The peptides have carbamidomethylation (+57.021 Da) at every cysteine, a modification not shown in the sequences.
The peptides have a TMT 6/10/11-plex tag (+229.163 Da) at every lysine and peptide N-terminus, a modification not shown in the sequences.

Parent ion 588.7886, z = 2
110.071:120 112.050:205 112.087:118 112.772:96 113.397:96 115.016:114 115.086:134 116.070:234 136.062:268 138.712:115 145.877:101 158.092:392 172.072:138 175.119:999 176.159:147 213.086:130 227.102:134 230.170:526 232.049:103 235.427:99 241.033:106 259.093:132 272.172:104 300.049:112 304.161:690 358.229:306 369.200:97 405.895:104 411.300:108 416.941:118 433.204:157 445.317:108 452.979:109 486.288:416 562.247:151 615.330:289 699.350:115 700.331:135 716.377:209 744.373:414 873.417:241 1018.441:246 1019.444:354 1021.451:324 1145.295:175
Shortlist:
#1 QQEEEER, probability 99%
PTMs: only the fixed ones
Formula: C44[13C]4H78N13[15N]O20
Calculated mass: 1175.5621 Da
Mass error: +0.4 ppm
Intensity explained: 53%
Bond coverage: 6 of 6
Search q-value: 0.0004
Order not shown by the fragments: none
Peak assignments: 175.119 -> y1 +R; 304.161 -> y2 +E; 433.204 -> y3 +E; 562.247 -> y4 +E; 358.229 -> b1 +Q; 486.288 -> b2 +Q; 615.330 -> b3 +E; 744.373 -> b4 +E; 873.417 -> b5 +E; 158.092 -> y1-NH3; 716.377 -> a4; 259.093 -> EE internal; 112.087 -> immonium R-NH3; 230.170 -> whole tag

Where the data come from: organism=Homo sapiens. Sample details: strain: MIA PaCa-2; material: cells. The enzyme used for digestion was trypsin. Note that the instrument was Q Exactive.